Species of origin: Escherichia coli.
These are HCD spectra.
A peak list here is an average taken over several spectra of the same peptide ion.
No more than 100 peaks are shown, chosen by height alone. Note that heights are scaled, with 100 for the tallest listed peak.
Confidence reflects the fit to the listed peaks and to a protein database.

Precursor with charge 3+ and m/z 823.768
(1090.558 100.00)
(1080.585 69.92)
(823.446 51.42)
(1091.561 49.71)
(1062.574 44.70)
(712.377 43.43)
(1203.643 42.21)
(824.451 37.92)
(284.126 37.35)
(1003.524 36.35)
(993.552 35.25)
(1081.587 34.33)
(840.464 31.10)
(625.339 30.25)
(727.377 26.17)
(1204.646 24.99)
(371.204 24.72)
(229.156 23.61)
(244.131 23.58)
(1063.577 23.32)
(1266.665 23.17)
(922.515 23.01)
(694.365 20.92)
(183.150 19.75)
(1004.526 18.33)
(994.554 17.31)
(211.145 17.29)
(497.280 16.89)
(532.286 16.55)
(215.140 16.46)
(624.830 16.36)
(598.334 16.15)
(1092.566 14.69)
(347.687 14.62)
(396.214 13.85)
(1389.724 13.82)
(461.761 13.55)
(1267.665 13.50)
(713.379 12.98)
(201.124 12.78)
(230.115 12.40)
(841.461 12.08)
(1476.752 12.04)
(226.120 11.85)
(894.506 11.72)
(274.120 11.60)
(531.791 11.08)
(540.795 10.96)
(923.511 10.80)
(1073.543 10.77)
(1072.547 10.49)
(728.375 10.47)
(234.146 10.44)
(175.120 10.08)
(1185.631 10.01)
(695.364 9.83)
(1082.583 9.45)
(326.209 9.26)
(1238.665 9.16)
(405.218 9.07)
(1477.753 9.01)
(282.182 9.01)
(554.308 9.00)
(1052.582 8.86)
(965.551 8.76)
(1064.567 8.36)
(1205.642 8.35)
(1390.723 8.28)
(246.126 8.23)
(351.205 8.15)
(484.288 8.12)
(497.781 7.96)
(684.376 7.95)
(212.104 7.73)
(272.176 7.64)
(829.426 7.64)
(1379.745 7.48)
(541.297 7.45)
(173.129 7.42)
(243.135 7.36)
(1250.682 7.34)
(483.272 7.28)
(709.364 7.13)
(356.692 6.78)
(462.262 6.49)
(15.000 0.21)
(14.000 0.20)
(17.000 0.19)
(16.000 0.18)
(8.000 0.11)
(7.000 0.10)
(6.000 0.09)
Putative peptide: RTPQAASPLASWLSYLENLHSK [near certain, 99%]
PTMs: none; Calculated monoisotopic mass: 2468.2812 Da; Intensity explained: 85%; Cleavages seen: 17 of 21; Order taken from the database: R1-Q4, S21-K22
Fragment matches: 1090.558 is y9, 1080.585 is b11, 1091.561 is y9 13C, 1062.574 is b11-H2O, 712.377 is b7, 1203.643 is y10, 1003.524 is y8, 993.552 is b10, 1081.587 is b11 13C, 840.464 is y7, 625.339 is b6, 727.377 is y6, 1204.646 is y10 13C, 371.204 is y3, 1063.577 is b11-H2O 13C, 1266.665 is b12, 922.515 is b9, 694.365 is b7-H2O, 183.150 is internal PL-CO, 1004.526 is y8 13C, 994.554 is b10 13C, 211.145 is internal PL, 497.280 is b10++, 532.286 is b11-NH3++, 215.140 is internal LE-CO, 624.830 is b12-H2O++, 598.334 is y5, 1092.566 is y9 13C2, 347.687 is b7-H2O++, 396.214 is b8-H2O++, 1389.724 is y11, 461.761 is b9++, 1267.665 is b12 13C, 713.379 is b7 13C, 201.124 is internal LS, 230.115 is internal AAS, 841.461 is y7 13C, 1476.752 is y12, 226.120 is internal PQ, 274.120 is internal SW, 531.791 is b11-H2O++, 540.795 is b11++, 923.511 is b9 13C, 1073.543 is y9-H2O 13C, 1072.547 is y9-H2O, 728.375 is y6 13C, 234.146 is y2, 1185.631 is y10-H2O, 695.364 is b7-H2O 13C, 1082.583 is b11 13C2, 1238.665 is a12, 405.218 is b8++, 1477.753 is y12 13C, 282.182 is internal PLA, 554.308 is b5, 1052.582 is a11, 965.551 is a10, 1064.567 is b11-H2O 13C2, 1205.642 is y10 13C2, 1390.723 is y11 13C, 246.126 is internal SW-CO, 484.288 is y4, 497.781 is b10++ 13C, 684.376 is a7, 212.104 is internal AAS-H2O, 1379.745 is b13, 541.297 is b11++ 13C, 173.129 is internal LS-CO, 243.135 is internal LE, 483.272 is b4, 709.364 is y6-H2O, 356.692 is b7++, 462.262 is b9++ 13C